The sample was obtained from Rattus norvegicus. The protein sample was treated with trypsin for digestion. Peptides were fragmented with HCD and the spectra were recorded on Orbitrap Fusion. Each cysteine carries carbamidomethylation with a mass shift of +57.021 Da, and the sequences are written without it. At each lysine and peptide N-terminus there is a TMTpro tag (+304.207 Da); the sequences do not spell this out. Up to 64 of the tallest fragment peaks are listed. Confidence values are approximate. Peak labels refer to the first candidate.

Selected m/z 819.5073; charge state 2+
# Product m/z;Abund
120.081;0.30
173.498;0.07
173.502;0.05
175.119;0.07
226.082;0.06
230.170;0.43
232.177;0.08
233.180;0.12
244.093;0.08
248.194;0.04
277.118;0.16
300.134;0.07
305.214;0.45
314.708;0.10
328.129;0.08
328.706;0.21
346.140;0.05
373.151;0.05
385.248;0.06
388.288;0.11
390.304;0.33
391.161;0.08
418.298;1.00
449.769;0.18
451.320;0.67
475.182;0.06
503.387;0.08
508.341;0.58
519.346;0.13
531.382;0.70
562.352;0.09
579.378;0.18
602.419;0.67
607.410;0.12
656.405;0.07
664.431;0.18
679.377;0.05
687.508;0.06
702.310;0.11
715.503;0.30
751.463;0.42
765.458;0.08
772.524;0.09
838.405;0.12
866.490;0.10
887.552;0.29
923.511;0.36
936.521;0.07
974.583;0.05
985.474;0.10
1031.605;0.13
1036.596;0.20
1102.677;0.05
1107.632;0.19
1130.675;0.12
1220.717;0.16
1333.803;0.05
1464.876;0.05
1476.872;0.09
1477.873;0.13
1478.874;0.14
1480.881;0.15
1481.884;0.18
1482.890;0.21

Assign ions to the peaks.
mz,ion
418.30,b1+
531.38,b2+
451.32,y1+
602.42,b3+
508.34,y2+
305.21,intact tag
751.46,y5+
923.51,y7+
390.30,a1+
715.50,b4+
887.55,b6+
1036.60,y8+
1107.63,y9+
664.43,y4+
1220.72,y10+
1031.61,b8+
607.41,y3+
1130.68,b9+
866.49,y6+
772.52,b5+
503.39,a2+
687.51,a4+
1102.68,a9+
974.58,b7+

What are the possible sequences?
LLALGDSGVGK, probability 99%

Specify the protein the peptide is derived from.
Ras-related protein Rab-27B (Rab27b, Q99P74), residues 12 to 22.

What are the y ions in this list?
y1, y2, y3, y4, y5, y6, y7, y8, y9 and y10.